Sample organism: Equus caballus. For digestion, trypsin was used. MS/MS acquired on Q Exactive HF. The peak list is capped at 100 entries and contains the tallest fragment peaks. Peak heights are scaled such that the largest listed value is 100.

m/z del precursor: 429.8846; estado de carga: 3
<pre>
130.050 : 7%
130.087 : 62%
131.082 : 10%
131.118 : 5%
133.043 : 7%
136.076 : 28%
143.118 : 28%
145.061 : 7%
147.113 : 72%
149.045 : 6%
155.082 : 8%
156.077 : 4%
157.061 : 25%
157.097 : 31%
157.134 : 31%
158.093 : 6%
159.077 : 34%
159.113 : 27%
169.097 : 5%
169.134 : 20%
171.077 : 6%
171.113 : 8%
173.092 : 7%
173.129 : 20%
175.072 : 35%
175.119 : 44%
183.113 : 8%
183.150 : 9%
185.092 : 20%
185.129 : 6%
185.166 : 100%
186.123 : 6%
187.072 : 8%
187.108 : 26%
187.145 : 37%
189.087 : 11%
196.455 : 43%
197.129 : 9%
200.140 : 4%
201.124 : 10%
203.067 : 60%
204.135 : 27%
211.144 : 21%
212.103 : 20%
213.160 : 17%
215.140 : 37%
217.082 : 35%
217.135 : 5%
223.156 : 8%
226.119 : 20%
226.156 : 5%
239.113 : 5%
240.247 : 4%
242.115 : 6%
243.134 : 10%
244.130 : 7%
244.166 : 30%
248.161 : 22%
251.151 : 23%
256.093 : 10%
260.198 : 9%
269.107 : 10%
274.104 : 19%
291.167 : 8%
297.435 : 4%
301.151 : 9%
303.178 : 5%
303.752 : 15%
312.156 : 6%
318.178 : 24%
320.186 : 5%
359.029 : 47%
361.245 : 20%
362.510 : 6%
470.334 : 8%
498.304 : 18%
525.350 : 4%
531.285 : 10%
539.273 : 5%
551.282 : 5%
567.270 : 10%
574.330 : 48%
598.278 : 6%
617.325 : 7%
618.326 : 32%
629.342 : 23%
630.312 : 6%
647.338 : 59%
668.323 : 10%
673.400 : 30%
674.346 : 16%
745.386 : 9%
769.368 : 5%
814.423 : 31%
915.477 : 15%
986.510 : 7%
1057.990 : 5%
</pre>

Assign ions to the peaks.
147.113: y1+ +K, 248.161: y2+ +T, 361.245: y3+ +L, 498.304: y4+ +H, 629.342: y5+ +M, 814.423: y7+ +GQ, 915.477: y8+ +T, 986.510: y9+ +A, 187.108: b2+ +VS, 130.087: y1-NH3+, 169.097: b2-H2O+, 159.113: a2+

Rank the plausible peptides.
VSDATGQMHLTK
Confidence: 0.99